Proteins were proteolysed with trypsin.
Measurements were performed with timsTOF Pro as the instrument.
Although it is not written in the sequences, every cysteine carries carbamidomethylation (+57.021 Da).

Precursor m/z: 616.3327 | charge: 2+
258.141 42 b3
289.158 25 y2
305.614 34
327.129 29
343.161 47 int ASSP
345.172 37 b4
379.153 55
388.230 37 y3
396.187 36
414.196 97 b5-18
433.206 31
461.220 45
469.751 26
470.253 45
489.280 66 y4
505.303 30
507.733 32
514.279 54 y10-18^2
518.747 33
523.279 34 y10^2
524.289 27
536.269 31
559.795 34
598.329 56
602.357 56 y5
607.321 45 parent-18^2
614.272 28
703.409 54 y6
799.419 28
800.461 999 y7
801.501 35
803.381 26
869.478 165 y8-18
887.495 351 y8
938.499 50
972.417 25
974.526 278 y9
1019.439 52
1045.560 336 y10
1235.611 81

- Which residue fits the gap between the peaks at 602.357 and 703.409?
  Between the peaks lies a gap of 101.052, matching threonine (T), for which the residue mass is 101.048.

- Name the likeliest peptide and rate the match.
  SVASSPTLTVNR
Confidence in the match: 0.99

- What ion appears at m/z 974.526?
  Identity of m/z 974.526: y9 - the last 9 residues (SSPTLTVNR), charge 1+.

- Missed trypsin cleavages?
  No missed sites.

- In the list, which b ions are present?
  b3 and b4.

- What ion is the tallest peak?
  The peak at m/z 800.461 comes from y7, that is, the last 7 residues (PTLTVNR), charge 1+.